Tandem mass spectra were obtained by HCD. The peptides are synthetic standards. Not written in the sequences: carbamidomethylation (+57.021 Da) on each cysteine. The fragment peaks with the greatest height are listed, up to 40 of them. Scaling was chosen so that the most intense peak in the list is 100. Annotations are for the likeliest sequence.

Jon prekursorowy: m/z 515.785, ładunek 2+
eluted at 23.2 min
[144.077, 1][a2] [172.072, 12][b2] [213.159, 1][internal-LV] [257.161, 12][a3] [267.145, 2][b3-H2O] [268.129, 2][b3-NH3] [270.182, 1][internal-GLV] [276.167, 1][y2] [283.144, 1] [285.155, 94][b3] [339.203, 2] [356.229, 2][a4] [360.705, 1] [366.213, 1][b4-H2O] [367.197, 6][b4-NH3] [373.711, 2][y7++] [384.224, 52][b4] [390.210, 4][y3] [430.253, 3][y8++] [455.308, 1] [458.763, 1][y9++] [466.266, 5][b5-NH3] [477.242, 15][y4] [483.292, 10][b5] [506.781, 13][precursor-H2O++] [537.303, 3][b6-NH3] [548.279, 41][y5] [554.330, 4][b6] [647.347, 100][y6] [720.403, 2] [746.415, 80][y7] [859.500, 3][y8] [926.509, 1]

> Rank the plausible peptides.
NGLVVASNTR (0.99)

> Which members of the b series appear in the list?
b2, b3, b4, b5 and b6.